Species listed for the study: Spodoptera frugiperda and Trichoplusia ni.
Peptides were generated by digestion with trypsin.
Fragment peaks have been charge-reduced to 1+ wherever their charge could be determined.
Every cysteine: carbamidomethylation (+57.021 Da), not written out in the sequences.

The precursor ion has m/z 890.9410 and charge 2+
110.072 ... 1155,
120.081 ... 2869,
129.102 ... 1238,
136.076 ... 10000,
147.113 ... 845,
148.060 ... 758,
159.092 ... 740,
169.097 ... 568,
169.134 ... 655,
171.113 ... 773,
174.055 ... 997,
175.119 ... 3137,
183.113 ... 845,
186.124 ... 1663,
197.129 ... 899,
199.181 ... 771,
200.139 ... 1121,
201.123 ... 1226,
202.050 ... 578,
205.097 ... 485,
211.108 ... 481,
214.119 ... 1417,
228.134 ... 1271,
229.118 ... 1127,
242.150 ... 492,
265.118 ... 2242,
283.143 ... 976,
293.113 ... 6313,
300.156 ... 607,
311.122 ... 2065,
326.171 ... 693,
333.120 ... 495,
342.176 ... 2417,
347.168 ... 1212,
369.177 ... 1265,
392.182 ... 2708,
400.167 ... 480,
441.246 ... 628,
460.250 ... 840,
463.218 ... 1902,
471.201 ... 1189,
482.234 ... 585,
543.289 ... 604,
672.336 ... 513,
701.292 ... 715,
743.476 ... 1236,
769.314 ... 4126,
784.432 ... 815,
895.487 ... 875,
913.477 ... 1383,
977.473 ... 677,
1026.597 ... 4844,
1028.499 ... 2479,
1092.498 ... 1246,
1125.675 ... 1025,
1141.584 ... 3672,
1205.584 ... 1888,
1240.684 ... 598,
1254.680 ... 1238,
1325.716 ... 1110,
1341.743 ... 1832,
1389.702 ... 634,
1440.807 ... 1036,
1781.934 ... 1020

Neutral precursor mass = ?
The neutral mass is 1779.867 Da, from (m/z − 1.00728) × 2.

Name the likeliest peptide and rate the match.
YEVAIIDEIQM[Oxidation]IGDR 99%

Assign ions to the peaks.
immonium Y (136.076); b2 (293.113); y10-CH4SO (1141.584); y1 (175.119); b3 (392.182); y9-CH4SO (1028.499); a2 (265.118); b4 (463.218); y10 (1205.584); y8-CH4SO (913.477); y9 (1092.498); y3 (347.168); y4 (460.250); y7-CH4SO (784.432); y8 (977.473); y12 (1389.702); int EVA (300.156); y5-CH4SO (543.289)

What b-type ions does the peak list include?
b2, b3 and b4.

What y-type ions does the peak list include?
y1, y3, y4, y8, y9, y10 and y12.

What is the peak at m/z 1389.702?
m/z 1389.702 represents y12, namely the last 12 residues (AIIDEIQMIGDR), charge 1+.